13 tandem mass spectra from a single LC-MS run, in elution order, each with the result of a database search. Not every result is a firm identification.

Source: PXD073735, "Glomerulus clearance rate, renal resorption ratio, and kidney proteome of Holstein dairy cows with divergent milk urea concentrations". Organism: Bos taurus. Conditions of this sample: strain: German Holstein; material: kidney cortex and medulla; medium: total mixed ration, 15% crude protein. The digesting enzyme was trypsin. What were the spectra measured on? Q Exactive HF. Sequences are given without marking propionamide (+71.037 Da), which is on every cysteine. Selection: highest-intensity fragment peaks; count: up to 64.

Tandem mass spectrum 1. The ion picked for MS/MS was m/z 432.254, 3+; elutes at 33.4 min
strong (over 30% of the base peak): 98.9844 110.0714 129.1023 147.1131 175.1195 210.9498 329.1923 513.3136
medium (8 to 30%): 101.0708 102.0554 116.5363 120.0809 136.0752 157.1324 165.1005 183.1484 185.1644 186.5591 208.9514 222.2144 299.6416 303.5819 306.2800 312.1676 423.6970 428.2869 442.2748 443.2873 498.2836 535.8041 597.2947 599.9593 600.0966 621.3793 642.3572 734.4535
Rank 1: KIVSPQEALPGR - 0.99
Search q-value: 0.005 | Organism: Bos taurus | Neutral mass: 1293.740 Da | Cleavage: one end was not made by the enzyme
Peak assignments: y3 329.1923; y5 513.3136; y1 175.1195; y4 442.2748; y3++ 165.1005; y3-NH3 312.1676; y6 642.3572; b4 428.2869; imm. E 102.0554; imm. Q 101.0708

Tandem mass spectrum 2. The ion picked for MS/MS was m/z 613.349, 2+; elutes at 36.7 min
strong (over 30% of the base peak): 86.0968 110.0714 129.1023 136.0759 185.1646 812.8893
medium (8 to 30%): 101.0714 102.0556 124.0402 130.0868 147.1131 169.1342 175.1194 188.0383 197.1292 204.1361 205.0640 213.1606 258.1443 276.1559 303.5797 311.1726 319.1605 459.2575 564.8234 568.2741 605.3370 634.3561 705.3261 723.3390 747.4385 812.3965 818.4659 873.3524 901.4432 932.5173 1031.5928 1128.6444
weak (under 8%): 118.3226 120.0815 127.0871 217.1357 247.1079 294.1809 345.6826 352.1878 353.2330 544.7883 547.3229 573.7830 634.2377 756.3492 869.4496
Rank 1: PPVNAISTTVAR - 0.99
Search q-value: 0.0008 | Organism: Bos taurus | Neutral mass: 1224.683 Da | Cleavage: one end was not made by the enzyme
Peak assignments: imm. L/I 86.0968; y9 932.5173; y6 634.3561; y7 747.4385; y1 175.1194; y11 1128.6444; y8 818.4659; y11++ 564.8234; y10 1031.5928; int PVN 311.1726; b3 294.1809; y5 547.3229

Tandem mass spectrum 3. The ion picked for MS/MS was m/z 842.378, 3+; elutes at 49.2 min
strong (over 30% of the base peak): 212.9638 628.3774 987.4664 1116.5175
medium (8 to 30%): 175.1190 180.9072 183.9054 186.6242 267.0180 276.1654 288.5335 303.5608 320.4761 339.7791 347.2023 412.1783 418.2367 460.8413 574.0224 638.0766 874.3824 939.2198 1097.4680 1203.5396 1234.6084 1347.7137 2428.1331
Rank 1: SSVQEEDVSTATSSEDEDPLAATR at M+1 - 0.90
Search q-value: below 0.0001 | Organism: Bos taurus | Neutral mass: 2524.112 Da (M+1 peak)
Peak assignments: y6 628.3774; y9 987.4664; y10 1116.5175; y3 347.2023; b8 874.3824; y11 1203.5396; y4 418.2367; y2 276.1654; y1 175.1190

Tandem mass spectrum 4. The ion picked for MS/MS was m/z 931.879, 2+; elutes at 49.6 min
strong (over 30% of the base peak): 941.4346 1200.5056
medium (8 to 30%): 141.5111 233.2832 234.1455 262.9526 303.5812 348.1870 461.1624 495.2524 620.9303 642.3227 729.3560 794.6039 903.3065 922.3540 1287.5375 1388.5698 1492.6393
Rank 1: SGSGGN[+0.9840]GGSSGDPDSFFNSK at M+1 - 0.90
Organism: Bos taurus | Neutral mass: 1861.743 Da (M+1 peak)
Peak assignments: y8 941.4346; y11 1200.5056; y4 495.2524; y6 729.3560; y3 348.1870; y5 642.3227; b6 461.1624; b12-H2O 903.3065; y12 1287.5375; y2 234.1455

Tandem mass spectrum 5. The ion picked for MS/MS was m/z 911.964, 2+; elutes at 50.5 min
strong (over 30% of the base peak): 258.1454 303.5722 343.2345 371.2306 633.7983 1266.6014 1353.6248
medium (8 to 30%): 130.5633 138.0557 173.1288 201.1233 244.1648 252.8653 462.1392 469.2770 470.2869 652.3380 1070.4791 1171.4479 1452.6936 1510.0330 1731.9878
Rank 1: SIGLVSPVEEDNNPQPK - 0.99
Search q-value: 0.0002 | Organism: Bos taurus | Neutral mass: 1821.913 Da | Cleavage: one end was not made by the enzyme
Peak assignments: y11 1266.6014; y12 1353.6248; b3 258.1454; a4 343.2345; b4 371.2306; y11++ 633.7983; y13 1452.6936; y2 244.1648; y9 1070.4791; y4 469.2770; b2 201.1233; a2 173.1288

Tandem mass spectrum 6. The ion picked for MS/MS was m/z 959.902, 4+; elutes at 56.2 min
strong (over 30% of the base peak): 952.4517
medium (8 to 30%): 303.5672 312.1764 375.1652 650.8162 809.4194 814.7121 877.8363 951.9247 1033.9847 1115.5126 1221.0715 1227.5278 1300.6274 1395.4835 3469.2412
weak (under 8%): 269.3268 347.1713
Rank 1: DGPMCM[+15.9949]MDNQGGAPNYYPNSFSAPEHQPSALEHR at M+1 - 0.15; alternatively DGPM[+15.9949]CMMDNQGGAPNYYPNSFSAPEHQPSALEHR at M+1 - 0.15; alternatively DGPMCMM[+15.9949]DNQGGAPNYYPNSFSAPEHQPSALEHR at M+1 - 0.15
Localization is not certain.
Neutral mass: 3835.579 Da (M+1 peak)
Peak assignments, taking the likeliest candidate: y17++ 952.4517; int PNY 375.1652; y7 809.4194; y21++ 1221.0715; y11 1300.6274; y18++ 1033.9847; y19++ 1115.5126; y2 312.1764; y11++ 650.8162; b13 1395.4835

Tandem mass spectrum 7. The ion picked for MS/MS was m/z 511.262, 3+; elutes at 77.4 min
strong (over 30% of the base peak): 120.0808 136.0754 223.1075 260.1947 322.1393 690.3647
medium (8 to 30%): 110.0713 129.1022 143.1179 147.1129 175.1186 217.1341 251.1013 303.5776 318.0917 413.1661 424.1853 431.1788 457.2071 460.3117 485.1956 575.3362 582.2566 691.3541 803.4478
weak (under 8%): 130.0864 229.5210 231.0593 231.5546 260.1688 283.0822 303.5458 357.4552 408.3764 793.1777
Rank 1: SYAYPFLDDSIIK - 0.99
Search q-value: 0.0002 | Organism: Bos taurus | Neutral mass: 1530.764 Da | Cleavage: one end was not made by the enzyme
Peak assignments: imm. F 120.0808; imm. Y 136.0754; y6 690.3647; b3 322.1393; a2 223.1075; y2 260.1947; y7 803.4478; y1-H2O 129.1022; b2 251.1013; y1 147.1129; int LDDS 431.1788; y5 575.3362; b5 582.2566; int DDS 318.0917; y4 460.3117; a4 457.2071; b4 485.1956; y1-NH3 130.0864; int DD 231.0593

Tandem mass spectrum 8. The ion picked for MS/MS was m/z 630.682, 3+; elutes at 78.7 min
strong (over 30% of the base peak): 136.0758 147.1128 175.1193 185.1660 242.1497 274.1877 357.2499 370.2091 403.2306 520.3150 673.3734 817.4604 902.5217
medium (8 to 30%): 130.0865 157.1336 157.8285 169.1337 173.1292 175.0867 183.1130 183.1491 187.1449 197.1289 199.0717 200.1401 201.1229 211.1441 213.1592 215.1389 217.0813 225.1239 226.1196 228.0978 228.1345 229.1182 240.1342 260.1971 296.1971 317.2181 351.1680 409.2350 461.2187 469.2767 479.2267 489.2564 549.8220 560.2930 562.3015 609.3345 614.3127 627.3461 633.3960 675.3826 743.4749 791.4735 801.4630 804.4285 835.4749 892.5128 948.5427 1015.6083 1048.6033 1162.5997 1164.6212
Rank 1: LQQVGTVSELW[+15.9949]IYPIK - 0.90
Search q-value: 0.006 | Neutral mass: 1889.024 Da
Peak assignments: y3 357.2499; y4 520.3150; b2 242.1497; y1 147.1128; imm. Y 136.0758; b3 370.2091; y5 633.3960; b6-H2O 609.3345; y1-NH3 130.0865; y6 835.4749; b6 627.3461; b4 469.2767; int W[+15.9949]IY 479.2267; y2 260.1971; y9 1164.6212; b2-NH3 225.1239

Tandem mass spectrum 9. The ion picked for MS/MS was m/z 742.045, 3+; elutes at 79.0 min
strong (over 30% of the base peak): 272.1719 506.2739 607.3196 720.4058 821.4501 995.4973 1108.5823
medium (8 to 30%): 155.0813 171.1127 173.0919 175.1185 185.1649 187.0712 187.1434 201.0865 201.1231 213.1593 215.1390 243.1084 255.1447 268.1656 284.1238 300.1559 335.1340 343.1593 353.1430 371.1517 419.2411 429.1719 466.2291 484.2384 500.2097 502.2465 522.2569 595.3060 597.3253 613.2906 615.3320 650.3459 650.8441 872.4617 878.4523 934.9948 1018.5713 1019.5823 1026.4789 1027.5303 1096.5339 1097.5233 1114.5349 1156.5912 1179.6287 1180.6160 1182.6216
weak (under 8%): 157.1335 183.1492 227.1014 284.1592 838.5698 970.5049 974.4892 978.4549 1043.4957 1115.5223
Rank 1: EATSLLGENQALCTITSFPR at M+2 - 0.99
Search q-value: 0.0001 | Organism: Bos taurus | Neutral mass: 2223.113 Da (M+2 peak)
Peak assignments: y5 607.3196; y8 995.4973; y7 821.4501; y9 1108.5823; y2 272.1719; y6 720.4058; y4 506.2739; y1 175.1185; y3 419.2411; b6-H2O 597.3253; b5-H2O 484.2384; int TI-CO 187.1434; b4-H2O 371.1517; int NQ 243.1084; b11 1114.5349; y2-NH3 255.1447; y10 1179.6287; a2 173.0919; int LG 171.1127; b3-H2O 284.1238; b2 201.0865; int TI 215.1390; b6 615.3320; int GE 187.0712; int LGE 300.1559; b11-NH3 1097.5233; int SL 201.1231; b5 502.2465; b11-H2O 1096.5339; int GENQ 429.1719; b10-NH3 1026.4789; b10 1043.4957

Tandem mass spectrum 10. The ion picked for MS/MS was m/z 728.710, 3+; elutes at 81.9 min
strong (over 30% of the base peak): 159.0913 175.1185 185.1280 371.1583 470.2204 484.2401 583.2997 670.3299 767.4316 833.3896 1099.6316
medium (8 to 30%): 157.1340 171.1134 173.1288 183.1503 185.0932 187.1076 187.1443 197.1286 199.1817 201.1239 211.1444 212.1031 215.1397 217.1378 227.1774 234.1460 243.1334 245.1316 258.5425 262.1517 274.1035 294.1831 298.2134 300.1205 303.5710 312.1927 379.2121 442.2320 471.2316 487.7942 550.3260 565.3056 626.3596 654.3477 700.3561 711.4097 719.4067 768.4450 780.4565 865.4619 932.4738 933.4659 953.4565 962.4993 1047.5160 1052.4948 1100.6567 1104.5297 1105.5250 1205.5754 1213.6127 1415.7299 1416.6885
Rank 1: LALPSDAVPLTGDVYSGFGFR at M+2 - 0.99
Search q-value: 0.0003 | Organism: Bos taurus | Neutral mass: 2183.108 Da (M+2 peak)
Peak assignments: y7 833.3896; y6 670.3299; y5 583.2997; int PLTGD 484.2401; y1 175.1185; b2 185.1280; b8 767.4316; int PSDA 371.1583; y8 932.4738; int PSD 300.1205; y11 1205.5754; y10 M+1 1105.5250; int SDA 274.1035; a2 157.1340; y3 379.2121; y10 1104.5297; int PLT 312.1927; int PLT-H2O 294.1831; b3 298.2134

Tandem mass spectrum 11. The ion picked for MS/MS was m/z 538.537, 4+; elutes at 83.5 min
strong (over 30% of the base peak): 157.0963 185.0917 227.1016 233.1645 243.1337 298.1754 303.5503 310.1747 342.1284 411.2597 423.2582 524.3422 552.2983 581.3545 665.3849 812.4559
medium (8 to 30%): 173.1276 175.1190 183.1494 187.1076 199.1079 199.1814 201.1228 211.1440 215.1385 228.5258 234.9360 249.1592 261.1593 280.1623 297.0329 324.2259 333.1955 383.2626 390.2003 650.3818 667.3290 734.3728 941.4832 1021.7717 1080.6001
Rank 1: SPIILGSPEDVTEFLEIYK at M+1 - 0.99
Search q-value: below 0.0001 | Neutral mass: 2150.119 Da (M+1 peak)
Peak assignments: y4 552.2983; y6 812.4559; int PED 342.1284; y2 310.1747; y5 665.3849; b4 411.2597; b3 298.1754; y3 423.2582; b6 581.3545; int PE 227.1016; b5 524.3422; b2 185.0917; int FL-CO 233.1645; int LE 243.1337; a2 157.0963; b7-H2O 650.3818; int VT-CO 173.1276; int PII 324.2259; int PI 211.1440; int LE-CO 215.1385; y7 941.4832; int EFL 390.2003; a4 383.2626; int PE-CO 199.1079; int FL 261.1593; int PI-CO 183.1494; int VT 201.1228; y5++ 333.1955; b3-H2O 280.1623

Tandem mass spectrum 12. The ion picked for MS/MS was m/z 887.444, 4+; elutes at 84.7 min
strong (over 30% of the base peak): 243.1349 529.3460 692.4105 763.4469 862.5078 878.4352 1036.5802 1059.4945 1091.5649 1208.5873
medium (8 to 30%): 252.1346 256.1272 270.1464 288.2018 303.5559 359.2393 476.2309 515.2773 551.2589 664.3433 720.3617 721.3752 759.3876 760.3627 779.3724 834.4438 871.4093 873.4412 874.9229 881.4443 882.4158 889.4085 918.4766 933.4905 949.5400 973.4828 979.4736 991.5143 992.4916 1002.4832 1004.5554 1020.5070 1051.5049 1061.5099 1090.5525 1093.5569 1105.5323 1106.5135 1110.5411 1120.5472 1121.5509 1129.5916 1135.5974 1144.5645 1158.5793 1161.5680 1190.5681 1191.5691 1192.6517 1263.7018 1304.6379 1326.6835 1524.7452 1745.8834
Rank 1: EIISEMGELGMLGPTIQGYSCAGVSSVAYGLLAR at M+3 - 0.85; alternatively EIISEMGELGMLGPTIQ[+0.9840]GYSCAGVSSVAYGLLAR at M+2 - 0.05
Either deamidation, or the instrument picked a heavier isotope.
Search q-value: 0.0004 | Organism: Bos taurus | Neutral mass: 3545.747 Da (M+3 peak)
Peak assignments, taking the likeliest candidate: y7 763.4469; y10 1036.5802; y6 692.4105; y5 529.3460; b2 243.1349; b10 1059.4945; y8 862.5078; y12 1192.6517; y9 949.5400; y13 1263.7018; b8 889.4085; b9 1002.4832; y3 359.2393; int GPT 256.1272; b7 760.3627

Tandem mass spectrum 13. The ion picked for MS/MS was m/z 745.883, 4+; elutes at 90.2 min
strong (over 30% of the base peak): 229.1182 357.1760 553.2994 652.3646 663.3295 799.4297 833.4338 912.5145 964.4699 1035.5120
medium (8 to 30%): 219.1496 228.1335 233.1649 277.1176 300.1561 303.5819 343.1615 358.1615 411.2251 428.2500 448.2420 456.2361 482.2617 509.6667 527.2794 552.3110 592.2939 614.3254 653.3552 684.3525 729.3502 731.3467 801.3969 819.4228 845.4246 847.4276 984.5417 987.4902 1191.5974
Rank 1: LDELGGVYLQFEEGLETTALFVAATYK at M+3 - 0.85
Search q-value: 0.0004 | Organism: Bos taurus | Neutral mass: 2979.503 Da (M+3 peak)
Peak assignments: y7 799.4297; y8 912.5145; y6 652.3646; y5 553.2994; b2 229.1182; int ELGG 357.1760; b3 358.1615; y4 482.2617; b8 847.4276; y3 411.2251; b7 684.3525; int LGG 228.1335; y8-NH3++ 448.2420; a8 819.4228; int ELG 300.1561